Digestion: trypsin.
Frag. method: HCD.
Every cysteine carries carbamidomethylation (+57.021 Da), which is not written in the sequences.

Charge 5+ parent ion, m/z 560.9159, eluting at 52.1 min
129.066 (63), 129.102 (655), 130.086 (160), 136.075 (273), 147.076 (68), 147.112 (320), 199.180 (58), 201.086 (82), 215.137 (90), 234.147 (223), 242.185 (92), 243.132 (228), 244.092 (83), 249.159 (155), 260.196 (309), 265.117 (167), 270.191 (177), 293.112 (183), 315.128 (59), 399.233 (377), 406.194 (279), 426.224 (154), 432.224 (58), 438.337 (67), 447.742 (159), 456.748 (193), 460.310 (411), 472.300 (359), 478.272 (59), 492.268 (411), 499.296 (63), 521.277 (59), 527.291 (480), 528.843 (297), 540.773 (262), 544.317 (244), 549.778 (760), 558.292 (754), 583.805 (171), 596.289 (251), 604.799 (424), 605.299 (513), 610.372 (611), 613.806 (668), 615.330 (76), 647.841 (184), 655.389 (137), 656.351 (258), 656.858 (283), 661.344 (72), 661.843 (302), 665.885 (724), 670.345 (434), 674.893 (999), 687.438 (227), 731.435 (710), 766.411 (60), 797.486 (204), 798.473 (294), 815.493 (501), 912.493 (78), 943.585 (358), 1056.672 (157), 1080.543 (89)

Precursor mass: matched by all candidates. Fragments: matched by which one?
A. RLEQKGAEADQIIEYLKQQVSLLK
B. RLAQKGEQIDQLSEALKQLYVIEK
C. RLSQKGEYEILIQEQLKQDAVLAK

The answer is RLEQKGAEADQIIEYLKQQVSLLK, option A. Matched b and y fragment ions: 22 for A, 2 for B and 2 for C.

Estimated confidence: high
Peak identities: 674.893 y11^2; 549.778 b10^2; 665.885 y11-18^2; 731.435 y12^2; 613.806 b11^2; 129.102 y1-18; 610.372 y10^2; 605.299 b11-17^2; 815.493 y7; 527.291 b4; 670.345 b12^2; 604.799 b11-18^2; 492.268 b9^2; 460.310 y4; 399.233 b3; 472.300 y8^2; 943.585 y8; 147.112 y1; 260.196 y2; 661.843 b12-17^2; 528.843 y9^2; 798.473 y7-17; 406.194 internal-IEY; 136.075 imm Y; 540.773 b10-18^2; 243.132 internal-LE; 687.438 y6; 797.486 y7-18; 456.748 b8^2; 293.112 internal-EY; 270.191 b2; 265.117 internal-EY-28; 130.086 y1-17; 447.742 b8-18^2; 1056.672 y9; 655.389 b5; 242.185 y2-18; 215.137 internal-LE-28; 1080.543 b10-18; 244.092 internal-DQ; 201.086 internal-AE; 912.493 b8; 661.344 b12-18^2; 499.296 a4; 129.066 internal-GA; 766.411 b7-17; 315.128 internal-ADQ